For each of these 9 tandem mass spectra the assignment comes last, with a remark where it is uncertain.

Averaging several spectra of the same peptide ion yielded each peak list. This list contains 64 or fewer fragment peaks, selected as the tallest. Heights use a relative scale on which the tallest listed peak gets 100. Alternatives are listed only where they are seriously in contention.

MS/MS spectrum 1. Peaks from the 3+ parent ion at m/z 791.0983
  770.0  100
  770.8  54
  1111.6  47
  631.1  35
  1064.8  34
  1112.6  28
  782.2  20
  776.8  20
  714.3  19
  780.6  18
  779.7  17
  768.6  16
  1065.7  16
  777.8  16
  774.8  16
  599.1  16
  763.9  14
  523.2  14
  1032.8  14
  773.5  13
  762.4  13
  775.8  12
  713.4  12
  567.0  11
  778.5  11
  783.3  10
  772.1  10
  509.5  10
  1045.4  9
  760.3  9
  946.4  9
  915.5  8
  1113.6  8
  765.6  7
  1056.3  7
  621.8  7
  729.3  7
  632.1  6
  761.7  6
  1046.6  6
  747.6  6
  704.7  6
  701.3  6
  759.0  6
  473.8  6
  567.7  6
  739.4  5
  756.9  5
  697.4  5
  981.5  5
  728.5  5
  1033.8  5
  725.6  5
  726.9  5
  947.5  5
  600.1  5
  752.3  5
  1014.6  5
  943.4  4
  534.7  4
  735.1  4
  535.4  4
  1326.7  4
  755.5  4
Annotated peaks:
mz,ion
701.3,y6
915.5,y8
1014.6,y9
1111.6,y10
1326.7,y12
782.2,y14(2+)
946.4,b8
473.8,b8(2+)
1045.4,b9
523.2,b9(2+)
567.0,b10(2+)
631.1,b11(2+)
779.7,b14(2+)
1064.8,b19(2+)
713.4,y13(2+) or y19(3+)
947.5,b8 isotope
1046.6,b9 isotope
1112.6,y10 isotope
Top candidate: AYLGRTM(+15.99)HVSKPVTITVQEPK (confident)

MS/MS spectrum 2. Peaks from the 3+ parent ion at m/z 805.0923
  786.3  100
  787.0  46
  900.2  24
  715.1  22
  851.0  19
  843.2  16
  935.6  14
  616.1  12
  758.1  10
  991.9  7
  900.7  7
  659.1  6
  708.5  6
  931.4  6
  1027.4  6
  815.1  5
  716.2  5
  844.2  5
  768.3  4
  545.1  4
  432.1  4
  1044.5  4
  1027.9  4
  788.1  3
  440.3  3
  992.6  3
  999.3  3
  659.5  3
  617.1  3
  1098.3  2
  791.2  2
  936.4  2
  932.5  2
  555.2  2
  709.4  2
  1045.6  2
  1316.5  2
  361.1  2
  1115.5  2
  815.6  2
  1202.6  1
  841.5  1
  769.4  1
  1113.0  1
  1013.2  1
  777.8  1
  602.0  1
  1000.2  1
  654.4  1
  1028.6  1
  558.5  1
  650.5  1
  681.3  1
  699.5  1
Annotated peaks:
mz,ion
440.3,y4
555.2,y5
768.3,y7
931.4,y8
1044.5,y9
659.1,y12(2+)
708.5,y13(2+)
758.1,y14(2+)
786.3,y15(2+)
900.2,y18(2+)
935.6,y19(2+)
991.9,y20(2+)
769.4,y7 isotope
932.5,y8 isotope
1045.6,y9 isotope
Top candidate: (+42.01)-FGLALAVAGGVVNSALYNVDAGHR (confident)

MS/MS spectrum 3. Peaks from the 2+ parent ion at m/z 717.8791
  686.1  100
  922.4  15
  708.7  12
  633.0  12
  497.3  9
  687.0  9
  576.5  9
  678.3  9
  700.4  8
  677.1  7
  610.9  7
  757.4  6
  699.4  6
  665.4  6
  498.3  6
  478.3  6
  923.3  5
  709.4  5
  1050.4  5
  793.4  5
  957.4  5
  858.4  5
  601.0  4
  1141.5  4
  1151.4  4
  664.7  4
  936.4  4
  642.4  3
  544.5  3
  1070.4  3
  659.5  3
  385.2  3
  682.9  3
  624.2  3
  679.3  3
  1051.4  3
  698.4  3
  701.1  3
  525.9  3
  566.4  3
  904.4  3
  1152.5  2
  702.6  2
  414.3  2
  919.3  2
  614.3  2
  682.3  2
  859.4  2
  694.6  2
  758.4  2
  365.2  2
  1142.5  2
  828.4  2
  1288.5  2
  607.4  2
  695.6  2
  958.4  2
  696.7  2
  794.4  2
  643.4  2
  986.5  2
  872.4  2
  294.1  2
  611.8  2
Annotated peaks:
mz,ion
294.1,y2
365.2,y3
478.3,y4
678.3,y6
793.4,y7
922.4,y8
1050.4,y9
525.9,y9(2+)
1151.4,y10
576.5,y10(2+)
633.0,y11(2+)
385.2,b4
642.4,b6
757.4,b7
828.4,b8
957.4,b9
1070.4,b10
1141.5,b11
904.4,y8-18
614.3,a6
708.7,precursor-18(2+)
643.4,b6 isotope
679.3,y6 isotope
758.4,b7 isotope
794.4,y7 isotope
923.3,y8 isotope
958.4,b9 isotope
1051.4,y9 isotope
1142.5,b11 isotope
1152.5,y10 isotope
Top candidate: GILTKEDAELAM(+15.99)K (confident)

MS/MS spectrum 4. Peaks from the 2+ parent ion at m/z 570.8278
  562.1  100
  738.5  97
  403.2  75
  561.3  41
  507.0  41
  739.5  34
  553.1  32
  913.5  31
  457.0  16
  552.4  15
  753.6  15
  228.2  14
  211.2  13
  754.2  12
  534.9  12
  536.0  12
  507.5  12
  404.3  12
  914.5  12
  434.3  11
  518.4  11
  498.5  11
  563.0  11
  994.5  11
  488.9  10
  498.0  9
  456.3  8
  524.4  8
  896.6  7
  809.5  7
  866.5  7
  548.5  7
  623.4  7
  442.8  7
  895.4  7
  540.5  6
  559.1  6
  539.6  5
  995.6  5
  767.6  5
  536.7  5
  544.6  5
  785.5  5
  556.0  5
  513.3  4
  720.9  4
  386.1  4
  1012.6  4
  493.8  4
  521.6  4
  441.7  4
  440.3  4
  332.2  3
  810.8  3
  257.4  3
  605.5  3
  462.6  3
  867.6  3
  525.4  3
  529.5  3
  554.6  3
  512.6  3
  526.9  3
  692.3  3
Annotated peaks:
mz,ion
332.2,y3
403.2,y4
518.4,y5
913.5,y9
228.2,b2
524.4,b5
623.4,b6
738.5,b7
809.5,b8
866.5,b9
994.5,b10
498.0,b10(2+)
896.6,y9-17
211.2,b2-17
605.5,b6-18
562.1,precursor-18(2+)
404.3,y4 isotope
525.4,b5 isotope
739.5,b7 isotope
867.6,b9 isotope
914.5,y9 isotope
995.6,b10 isotope
Top candidate: ARPAKVDAGQK (confident)

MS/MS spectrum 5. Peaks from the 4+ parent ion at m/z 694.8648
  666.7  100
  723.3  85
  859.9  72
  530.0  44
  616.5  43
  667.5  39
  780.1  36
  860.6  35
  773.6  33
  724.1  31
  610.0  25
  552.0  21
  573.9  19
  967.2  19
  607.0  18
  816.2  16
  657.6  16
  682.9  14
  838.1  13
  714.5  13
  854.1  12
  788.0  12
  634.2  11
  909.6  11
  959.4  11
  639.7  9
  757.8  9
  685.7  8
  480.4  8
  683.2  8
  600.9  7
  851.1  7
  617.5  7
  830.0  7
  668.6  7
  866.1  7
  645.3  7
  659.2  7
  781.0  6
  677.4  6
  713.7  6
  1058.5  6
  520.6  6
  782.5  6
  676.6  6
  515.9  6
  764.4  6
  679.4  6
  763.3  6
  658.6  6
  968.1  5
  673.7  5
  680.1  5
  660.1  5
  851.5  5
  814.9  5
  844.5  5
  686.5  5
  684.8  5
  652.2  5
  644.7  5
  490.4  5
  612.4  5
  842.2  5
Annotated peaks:
mz,ion
552.0,y9(2+)
616.5,y10(2+)
780.1,y13(2+)
859.9,y14(2+)
573.9,y14(3+)
909.6,y15(2+)
607.0,y15(3+)
967.2,y16(2+)
682.9,y17(3+)
490.4,b5
844.5,b9
959.4,b10
530.0,b11(2+)
610.0,b12(2+)
666.7,b13(2+)
773.6,b15(2+)
838.1,b16(2+)
657.6,b13-18(2+)
723.3,y12(2+) or b14(2+)
Top candidate: AAHPIPGSLDVC(+57.02)LITETPLEEVMKR (fairly confident)

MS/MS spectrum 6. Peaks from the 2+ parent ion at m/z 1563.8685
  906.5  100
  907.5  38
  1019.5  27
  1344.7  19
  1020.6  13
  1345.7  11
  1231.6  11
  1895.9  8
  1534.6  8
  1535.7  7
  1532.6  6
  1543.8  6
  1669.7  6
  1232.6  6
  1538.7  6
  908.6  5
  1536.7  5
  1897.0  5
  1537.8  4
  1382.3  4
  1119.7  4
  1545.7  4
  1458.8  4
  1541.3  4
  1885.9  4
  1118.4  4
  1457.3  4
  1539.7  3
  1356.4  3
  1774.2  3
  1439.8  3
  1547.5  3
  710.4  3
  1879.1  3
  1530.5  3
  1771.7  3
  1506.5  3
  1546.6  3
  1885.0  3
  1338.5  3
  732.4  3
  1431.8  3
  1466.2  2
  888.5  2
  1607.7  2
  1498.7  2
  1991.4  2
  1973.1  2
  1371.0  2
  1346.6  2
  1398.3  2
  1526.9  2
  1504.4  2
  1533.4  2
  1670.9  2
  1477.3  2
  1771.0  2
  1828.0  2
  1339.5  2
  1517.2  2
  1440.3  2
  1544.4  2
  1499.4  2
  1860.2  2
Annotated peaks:
mz,ion
710.4,y6
906.5,y8
1019.5,y9
1118.4,y10
1231.6,y11
1344.7,y12
1771.0,y16
1885.0,y17
1895.9,b19
1538.7,y14-18
1439.8,b15-18
907.5,y8 isotope
1020.6,y9 isotope
1232.6,y11 isotope
1345.7,y12 isotope
1885.9,y17 isotope
1897.0,b19 isotope
Top candidate: AGLLSVVVDTLSSNTIPDILVIPVGISYDR (fairly confident)

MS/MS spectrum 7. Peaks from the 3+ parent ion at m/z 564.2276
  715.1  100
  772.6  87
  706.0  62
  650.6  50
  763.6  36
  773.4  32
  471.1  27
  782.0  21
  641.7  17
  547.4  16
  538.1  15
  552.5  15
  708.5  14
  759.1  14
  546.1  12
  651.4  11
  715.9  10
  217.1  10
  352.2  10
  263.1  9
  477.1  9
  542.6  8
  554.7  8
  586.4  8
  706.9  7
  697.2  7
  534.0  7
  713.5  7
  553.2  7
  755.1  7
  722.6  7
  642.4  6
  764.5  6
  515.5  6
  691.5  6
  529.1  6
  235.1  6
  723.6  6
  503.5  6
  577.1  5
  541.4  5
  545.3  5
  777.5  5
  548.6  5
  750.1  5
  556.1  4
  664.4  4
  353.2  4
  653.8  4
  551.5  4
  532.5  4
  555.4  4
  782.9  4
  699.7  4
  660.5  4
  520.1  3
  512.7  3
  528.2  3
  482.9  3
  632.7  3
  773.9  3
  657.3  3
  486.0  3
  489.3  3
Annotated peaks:
mz,ion
650.6,y12(2+)
715.1,y13(2+)
772.6,y14(2+)
263.1,b2
542.6,b10(2+)
759.1,b14(2+)
706.0,y13-18(2+)
235.1,a2
Top candidate: FDEDASGTM(+15.99)NSCELR (leaning)

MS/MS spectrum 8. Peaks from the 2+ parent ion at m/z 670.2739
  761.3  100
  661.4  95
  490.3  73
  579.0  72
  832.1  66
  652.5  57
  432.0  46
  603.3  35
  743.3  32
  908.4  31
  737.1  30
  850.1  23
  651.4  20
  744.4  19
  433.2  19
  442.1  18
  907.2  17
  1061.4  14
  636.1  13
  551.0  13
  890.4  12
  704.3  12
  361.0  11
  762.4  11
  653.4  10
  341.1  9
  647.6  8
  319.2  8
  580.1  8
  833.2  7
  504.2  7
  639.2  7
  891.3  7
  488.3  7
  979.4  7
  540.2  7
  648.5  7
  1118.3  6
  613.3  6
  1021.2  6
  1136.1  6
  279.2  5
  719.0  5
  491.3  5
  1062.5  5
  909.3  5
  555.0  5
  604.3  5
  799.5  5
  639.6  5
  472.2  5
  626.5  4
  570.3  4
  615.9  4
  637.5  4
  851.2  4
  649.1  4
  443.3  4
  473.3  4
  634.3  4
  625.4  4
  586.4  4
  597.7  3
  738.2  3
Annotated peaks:
mz,ion
319.2,y3
603.3,y6
704.3,y7
761.3,y8
908.4,y9
979.4,y10
570.3,y11(2+)
361.0,b3
432.0,b4
579.0,b5
636.1,b6
737.1,b7
850.1,b8
907.2,b9
1021.2,b10
472.2,y5-18
890.4,y9-18
1118.3,b11-18
551.0,a5
490.3,y5 or y10(2+)
661.4,precursor-18(2+)
580.1,b5 isotope
604.3,y6 isotope
738.2,b7 isotope
762.4,y8 isotope
851.2,b8 isotope
909.3,y9 isotope
Top candidate: C(+39.99)GC(+57.02)AFGTLGNDGK (confident)

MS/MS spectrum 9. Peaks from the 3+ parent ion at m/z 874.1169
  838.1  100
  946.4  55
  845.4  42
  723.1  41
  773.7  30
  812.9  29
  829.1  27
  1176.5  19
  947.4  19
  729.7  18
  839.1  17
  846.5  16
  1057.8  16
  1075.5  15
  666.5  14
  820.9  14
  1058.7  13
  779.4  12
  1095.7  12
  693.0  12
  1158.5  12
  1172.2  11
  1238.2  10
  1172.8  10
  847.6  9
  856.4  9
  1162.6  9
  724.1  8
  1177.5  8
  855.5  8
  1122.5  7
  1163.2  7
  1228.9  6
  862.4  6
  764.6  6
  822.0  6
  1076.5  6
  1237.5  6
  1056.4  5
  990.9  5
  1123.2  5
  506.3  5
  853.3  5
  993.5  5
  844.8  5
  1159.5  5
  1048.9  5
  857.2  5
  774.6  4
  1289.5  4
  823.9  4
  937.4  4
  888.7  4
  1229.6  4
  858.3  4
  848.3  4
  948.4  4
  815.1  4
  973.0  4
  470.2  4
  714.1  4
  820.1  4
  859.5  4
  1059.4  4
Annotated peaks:
mz,ion
506.3,y4
845.4,y7
946.4,y8
1075.5,y9
1176.5,y10
666.5,b13(2+)
723.1,b14(2+)
773.7,b15(2+)
838.1,b16(2+)
993.5,b19(2+)
1172.2,b22(2+)
1237.5,b23(2+)
1158.5,y10-18
693.0,y12-18(2+)
829.1,b16-18(2+)
846.5,y7 isotope
947.4,y8 isotope
1076.5,y9 isotope
1177.5,y10 isotope
Top candidate: AAHPIPGSLDVC(+57.02)LITETPLEEVMK (confident)

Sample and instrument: Sample from Rattus norvegicus. Fragmented by CID. Fragment masses are of low resolution, good to about 0.5 m/z.